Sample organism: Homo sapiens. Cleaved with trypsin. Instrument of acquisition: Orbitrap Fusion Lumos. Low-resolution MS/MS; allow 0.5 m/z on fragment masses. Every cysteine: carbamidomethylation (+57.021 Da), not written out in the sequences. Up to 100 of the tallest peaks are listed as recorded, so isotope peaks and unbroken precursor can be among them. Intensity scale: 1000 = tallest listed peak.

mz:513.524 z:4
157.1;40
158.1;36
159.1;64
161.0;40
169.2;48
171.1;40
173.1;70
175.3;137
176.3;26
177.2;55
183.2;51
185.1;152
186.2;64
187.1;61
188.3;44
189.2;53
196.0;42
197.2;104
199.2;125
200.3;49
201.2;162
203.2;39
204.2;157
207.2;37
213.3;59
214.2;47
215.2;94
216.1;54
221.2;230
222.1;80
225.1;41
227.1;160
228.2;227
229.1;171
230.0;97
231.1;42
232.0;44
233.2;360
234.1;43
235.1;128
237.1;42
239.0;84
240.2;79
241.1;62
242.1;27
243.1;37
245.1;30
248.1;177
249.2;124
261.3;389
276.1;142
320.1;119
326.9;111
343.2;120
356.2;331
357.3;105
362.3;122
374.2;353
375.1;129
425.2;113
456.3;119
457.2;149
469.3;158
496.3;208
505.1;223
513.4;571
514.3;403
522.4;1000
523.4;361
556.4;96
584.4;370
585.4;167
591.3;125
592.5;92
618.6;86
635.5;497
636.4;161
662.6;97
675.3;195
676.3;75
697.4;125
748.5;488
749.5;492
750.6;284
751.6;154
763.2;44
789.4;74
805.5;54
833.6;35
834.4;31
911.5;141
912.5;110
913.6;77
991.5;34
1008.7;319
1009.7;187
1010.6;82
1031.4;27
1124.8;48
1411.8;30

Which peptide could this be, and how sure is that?
IDVQQLACDPYLLPHIR
How sure: 0.99
Not ruled out: n/a

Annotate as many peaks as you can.
157.1 = y1-H2O | 175.3 = y1 | 201.2 = a2 | 213.3 = y3++ | 425.2 = y3 | 456.3 = b4 | 505.1 = y8++ | 522.4 = y4 | 523.4 = y4 13C | 556.4 = a5 | 584.4 = b5 | 585.4 = b5 13C | 635.5 = y5 | 636.4 = y5 13C | 697.4 = b6 | 748.5 = y6 | 911.5 = y7 | 1008.7 = y8 | 1009.7 = y8 13C

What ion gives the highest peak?
Peak at m/z 522.4, assigned y4: the last 4 residues (PHIR), charge 1+.